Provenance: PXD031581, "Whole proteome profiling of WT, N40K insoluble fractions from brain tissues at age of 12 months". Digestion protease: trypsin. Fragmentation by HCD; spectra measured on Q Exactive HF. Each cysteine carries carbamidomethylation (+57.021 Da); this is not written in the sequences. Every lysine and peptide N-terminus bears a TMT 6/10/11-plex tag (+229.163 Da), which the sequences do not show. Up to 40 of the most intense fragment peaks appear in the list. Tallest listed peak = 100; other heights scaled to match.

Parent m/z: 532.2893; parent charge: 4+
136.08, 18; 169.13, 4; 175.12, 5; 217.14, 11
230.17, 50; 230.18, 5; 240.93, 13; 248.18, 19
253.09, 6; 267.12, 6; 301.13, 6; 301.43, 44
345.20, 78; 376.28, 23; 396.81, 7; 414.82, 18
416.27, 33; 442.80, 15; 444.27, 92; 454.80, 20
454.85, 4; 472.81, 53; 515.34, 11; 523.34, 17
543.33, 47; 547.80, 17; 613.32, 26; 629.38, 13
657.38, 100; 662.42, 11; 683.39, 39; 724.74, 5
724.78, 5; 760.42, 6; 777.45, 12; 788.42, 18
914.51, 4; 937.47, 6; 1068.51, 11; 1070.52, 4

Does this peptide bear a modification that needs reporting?
No modification to report.

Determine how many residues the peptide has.
13 amino acid residues.

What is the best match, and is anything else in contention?
DVVNMLMYHDRFK
Assignment confidence: 99%

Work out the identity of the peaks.
136.08	immonium Y
230.17	tag ion
253.09	HD internal
301.13	YH internal
345.20	b1
376.28	y1
416.27	a2
444.27	b2
515.34	a3
523.34	y2
543.33	b3
547.80	y6 2+
613.32	y7 2+
629.38	a4
657.38	b4
662.42	y3-NH3
760.42	a5
777.45	y4-NH3
788.42	b5
914.51	y5-NH3

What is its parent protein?
Glycogen phosphorylase, brain form (Pygb, Q8CI94), residues 761 to 773.

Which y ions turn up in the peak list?
y1, y2, y6 and y7.

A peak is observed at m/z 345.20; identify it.
You are looking at b1 at m/z 345.20, which corresponds to the first residue (D), charge 1+.

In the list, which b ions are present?
b1, b2, b3, b4 and b5.